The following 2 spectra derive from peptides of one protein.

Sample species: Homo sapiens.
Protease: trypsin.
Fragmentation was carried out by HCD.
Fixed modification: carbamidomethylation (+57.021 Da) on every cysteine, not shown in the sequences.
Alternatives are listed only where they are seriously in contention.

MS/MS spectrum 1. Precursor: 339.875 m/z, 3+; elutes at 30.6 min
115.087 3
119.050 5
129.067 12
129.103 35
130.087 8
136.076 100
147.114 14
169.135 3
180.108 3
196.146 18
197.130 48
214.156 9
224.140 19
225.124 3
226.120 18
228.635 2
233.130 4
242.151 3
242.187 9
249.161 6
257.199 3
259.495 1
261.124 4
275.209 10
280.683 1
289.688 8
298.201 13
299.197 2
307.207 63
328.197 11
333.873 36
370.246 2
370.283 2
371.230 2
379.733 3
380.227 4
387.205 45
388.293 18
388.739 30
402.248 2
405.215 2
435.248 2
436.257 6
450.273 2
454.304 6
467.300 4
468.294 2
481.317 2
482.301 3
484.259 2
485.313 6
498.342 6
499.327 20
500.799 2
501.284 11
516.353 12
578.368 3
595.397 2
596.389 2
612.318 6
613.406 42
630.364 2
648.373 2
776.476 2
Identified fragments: y1 at 147.114, y2 at 275.209, y3 at 388.293, y4 at 516.353, y5 at 613.406, y5++ at 307.207, y6 at 776.476, y6++ at 388.739, y6+++ at 259.495, b2 at 242.151, b3 at 405.215, b7++ at 436.257, y1-H2O at 129.103, y1-NH3 at 130.087, y2-H2O at 257.199, y3-H2O at 370.283, y4-H2O at 498.342, y4-NH3 at 499.327, y6-NH3++ at 380.227, b2-H2O at 224.140, b2-NH3 at 225.124, b3-H2O at 387.205, b4-H2O at 484.259, b5-H2O at 612.318, a2 at 214.156, prec-H2O+++ at 333.873, internal PQ at 226.120, internal YP-CO at 233.130, internal LK at 242.187, internal YP at 261.124, internal QLK at 370.246, internal PQLK at 467.300, immonium Y at 136.076
Proposed sequence: QIYPQLKK (99%)

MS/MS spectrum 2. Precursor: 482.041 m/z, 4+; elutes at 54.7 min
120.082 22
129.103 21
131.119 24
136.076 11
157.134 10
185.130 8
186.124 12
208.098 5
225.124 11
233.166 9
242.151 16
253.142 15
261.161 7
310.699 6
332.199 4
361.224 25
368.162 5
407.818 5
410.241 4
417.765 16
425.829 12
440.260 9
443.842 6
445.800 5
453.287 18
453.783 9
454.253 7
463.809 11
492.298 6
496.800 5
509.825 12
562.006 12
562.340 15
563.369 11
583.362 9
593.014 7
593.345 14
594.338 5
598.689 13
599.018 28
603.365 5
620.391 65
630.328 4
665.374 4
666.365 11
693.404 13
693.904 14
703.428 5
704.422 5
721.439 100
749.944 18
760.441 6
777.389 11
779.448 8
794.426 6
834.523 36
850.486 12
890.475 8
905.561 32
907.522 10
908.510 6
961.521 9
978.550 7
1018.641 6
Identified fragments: y4 at 563.369, y5 at 620.391, y5++ at 310.699, y6 at 721.439, y6++ at 361.224, y7 at 834.523, y7++ at 417.765, y8 at 905.561, y8++ at 453.287, y9 at 1018.641, y9++ at 509.825, y10++ at 583.362, y12++ at 693.404, y13++ at 749.944, y15+++ at 562.006, b2 at 242.151, b7 at 760.441, b8++ at 454.253, y1-H2O at 129.103, y5-NH3 at 603.365, y6-H2O at 703.428, b2-NH3 at 225.124, b4-NH3 at 410.241, b8-NH3 at 890.475, internal LA-CO at 157.134, internal LA at 185.130, internal GK at 186.124, internal FL-CO at 233.166, internal FL at 261.161, internal FLA at 332.199, internal GYF at 368.162, immonium F at 120.082, immonium Y at 136.076, y15+++ iso1 at 562.340, y12++ iso1 at 693.904
Proposed sequence: LQGKLGYFLALTGFRLK (99%)

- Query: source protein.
  3-hydroxyisobutyryl-CoA hydrolase, mitochondrial (HIBCH, Q6NVY1).

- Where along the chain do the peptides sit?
  QIYPQLKK (67-74), LQGKLGYFLALTGFRLK (187-203).

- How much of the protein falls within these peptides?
  That is 25 of 386 residues, so 6%.